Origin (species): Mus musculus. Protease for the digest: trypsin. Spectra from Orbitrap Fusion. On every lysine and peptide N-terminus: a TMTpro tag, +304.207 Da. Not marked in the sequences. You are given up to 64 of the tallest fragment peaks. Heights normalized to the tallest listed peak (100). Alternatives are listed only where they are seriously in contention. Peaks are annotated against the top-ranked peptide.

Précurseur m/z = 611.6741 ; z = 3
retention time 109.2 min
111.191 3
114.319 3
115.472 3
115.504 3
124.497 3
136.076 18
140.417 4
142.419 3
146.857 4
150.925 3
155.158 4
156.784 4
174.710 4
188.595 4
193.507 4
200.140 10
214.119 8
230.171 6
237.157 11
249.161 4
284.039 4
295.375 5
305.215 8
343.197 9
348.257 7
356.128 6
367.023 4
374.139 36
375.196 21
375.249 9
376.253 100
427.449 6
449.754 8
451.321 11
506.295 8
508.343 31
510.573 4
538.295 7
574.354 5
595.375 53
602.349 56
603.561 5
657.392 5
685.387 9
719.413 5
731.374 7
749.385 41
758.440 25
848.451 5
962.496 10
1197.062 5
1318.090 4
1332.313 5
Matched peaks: 451.321 [y1], 508.343 [y2], 595.375 [y3], 758.440 [y4], 376.253 [b1], 602.349 [b3], 749.385 [b4], 848.451 [b5], 962.496 [b6], 685.387 [b4-CH4SO], 731.374 [b4-H2O], 348.257 [a1], 574.354 [a3], 214.119 [internal-VN], 356.128 [internal-PEM[+15.9949]-H2O], 374.139 [internal-PEM[+15.9949]], 136.076 [imm. Y], 305.215 [tag ion]
Assignment: APEM[+15.9949]VNLYSGK (confidence 99%)
Molecular formula: C69[13C]14H135N15[15N]4O24S; Theoretical neutral mass: 1831.9999 Da; Error: +0.3 ppm; Share of listed intensity explained: 69%; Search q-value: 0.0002; Organism: Mus musculus; Neutral mass: 1832.000 Da; Order taken from the database: P2-E3